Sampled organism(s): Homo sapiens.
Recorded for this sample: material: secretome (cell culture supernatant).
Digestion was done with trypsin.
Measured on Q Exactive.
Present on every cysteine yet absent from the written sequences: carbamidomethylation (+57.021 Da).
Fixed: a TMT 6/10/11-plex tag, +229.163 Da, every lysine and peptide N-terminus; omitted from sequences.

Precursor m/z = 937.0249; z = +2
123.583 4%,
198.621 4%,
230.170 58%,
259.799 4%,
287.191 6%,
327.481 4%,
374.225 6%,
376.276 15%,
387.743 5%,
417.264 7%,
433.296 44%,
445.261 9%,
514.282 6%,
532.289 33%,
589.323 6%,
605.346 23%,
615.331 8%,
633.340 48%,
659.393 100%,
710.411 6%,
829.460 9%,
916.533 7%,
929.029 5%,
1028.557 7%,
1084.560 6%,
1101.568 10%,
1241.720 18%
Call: GSASTPVQGSIPEGK
Reliability: almost certain
Modifications: only the fixed ones
Elemental formula: C75[13C]8H139N19[15N]2O27
Monoisotopic mass: 1872.0358 Da
Mass error: -0.3 ppm
Bond coverage: 11 of 14
Protein: Arf-GAP domain and FG repeat-containing protein 2 (AGFG2, O95081)
Residues: 159-173
Protein's organism: Homo sapiens
Stretches of unproven order: P6-V7, G9-S10, P12-E13
What each peak is:
123.583 4% = n/a,
198.621 4% = n/a,
230.170 58% = whole tag,
259.799 4% = n/a,
287.191 6% = b(1),
327.481 4% = n/a,
374.225 6% = b(2),
376.276 15% = y(1),
387.743 5% = n/a,
417.264 7% = a(3),
433.296 44% = y(2),
445.261 9% = b(3),
514.282 6% = b(4)-H2O,
532.289 33% = b(4),
589.323 6% = n/a,
605.346 23% = a(5),
615.331 8% = b(5)-H2O,
633.340 48% = b(5),
659.393 100% = y(4),
710.411 6% = n/a,
829.460 9% = b(7),
916.533 7% = y(7),
929.029 5% = n/a,
1028.557 7% = n/a,
1084.560 6% = n/a,
1101.568 10% = b(10),
1241.720 18% = n/a